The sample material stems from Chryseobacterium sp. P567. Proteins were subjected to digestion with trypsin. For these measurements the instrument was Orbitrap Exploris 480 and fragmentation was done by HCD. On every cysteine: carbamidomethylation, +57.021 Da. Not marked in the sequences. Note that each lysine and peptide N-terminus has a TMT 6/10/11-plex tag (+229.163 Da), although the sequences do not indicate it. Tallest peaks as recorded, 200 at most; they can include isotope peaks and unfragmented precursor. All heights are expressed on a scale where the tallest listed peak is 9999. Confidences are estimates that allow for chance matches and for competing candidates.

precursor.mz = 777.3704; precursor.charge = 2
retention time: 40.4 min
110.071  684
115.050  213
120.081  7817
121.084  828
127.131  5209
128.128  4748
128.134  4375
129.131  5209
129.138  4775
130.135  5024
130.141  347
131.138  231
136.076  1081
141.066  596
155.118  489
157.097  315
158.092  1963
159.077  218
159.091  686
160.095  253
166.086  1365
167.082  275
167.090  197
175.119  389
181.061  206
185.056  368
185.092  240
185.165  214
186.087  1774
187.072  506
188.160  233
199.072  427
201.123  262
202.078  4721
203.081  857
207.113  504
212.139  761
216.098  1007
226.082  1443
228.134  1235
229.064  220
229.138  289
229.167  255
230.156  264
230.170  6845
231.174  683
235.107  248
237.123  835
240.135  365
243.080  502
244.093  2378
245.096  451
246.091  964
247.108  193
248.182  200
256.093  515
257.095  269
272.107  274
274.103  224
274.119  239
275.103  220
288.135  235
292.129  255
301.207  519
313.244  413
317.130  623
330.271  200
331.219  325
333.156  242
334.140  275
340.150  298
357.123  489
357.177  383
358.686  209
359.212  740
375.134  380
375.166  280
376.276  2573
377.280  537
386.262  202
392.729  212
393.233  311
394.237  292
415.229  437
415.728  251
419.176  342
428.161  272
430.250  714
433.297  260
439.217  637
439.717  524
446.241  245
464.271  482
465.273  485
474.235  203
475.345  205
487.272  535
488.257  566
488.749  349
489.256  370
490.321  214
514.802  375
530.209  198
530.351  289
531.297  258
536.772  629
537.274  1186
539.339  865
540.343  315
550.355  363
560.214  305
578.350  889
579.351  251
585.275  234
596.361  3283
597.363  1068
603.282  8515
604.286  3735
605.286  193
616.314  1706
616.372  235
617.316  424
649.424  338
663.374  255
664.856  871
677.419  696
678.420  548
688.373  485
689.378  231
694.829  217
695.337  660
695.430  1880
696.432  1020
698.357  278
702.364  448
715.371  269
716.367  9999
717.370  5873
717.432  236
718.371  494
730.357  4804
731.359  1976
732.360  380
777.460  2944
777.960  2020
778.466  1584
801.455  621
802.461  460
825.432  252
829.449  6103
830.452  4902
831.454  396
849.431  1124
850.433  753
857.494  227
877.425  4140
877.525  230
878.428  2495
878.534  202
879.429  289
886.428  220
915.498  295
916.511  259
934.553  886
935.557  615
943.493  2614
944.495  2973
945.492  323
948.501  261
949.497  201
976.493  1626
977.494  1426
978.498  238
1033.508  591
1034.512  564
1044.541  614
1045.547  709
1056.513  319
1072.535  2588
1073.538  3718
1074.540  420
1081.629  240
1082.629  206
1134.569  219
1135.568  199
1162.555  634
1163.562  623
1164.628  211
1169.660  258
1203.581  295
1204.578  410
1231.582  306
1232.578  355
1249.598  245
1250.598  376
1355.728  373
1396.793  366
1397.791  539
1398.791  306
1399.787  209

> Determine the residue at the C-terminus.
F, phenylalanine.

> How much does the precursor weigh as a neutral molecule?
It comes to 1552.726 Da, via (m/z − 1.00728) × 2.

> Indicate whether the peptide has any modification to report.
Negative.

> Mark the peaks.
120.081 is immonium F, 121.084 is immonium F iso1, 127.131 is reporter ion, 128.128 is reporter ion, 128.134 is reporter ion, 129.131 is reporter ion, 129.138 is reporter ion, 130.135 is reporter ion, 130.141 is reporter ion, 131.138 is reporter ion, 166.086 is y1, 167.090 is y1 iso1, 230.170 is whole tag, 231.174 is whole tag iso1, 237.123 is y2, 317.130 is int. MNA, 331.219 is a1, 333.156 is y3-18, 334.140 is y3-17, 357.123 is int. NEM-18, 357.177 is int. INE, 359.212 is b1, 375.134 is int. NEM, 488.257 is b2, 489.256 is b2 iso1, 585.275 is b3-18, 603.282 is b3, 604.286 is b3 iso1, 605.286 is b3 iso2, 688.373 is a4, 689.378 is a4 iso1, 698.357 is b4-18, 716.367 is b4, 717.370 is b4 iso1, 718.371 is b4 iso2, 801.455 is a5, 802.461 is a5 iso1, 829.449 is b5, 830.452 is b5 iso1, 831.454 is b5 iso2, 915.498 is a6, 943.493 is b6, 944.495 is b6 iso1, 945.492 is b6 iso2, 1044.541 is a7, 1045.547 is a7 iso1, 1072.535 is b7, 1203.581 is b8, 1204.578 is b8 iso1

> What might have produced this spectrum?
EEDIINEMNAF
Conf.: 99%

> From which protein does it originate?
arginine deiminase (AOB46_15270, A0A0N0ZUU9, Chryseobacterium indologenes), residues 49 to 59 (not unique: other genes encoding it, 1).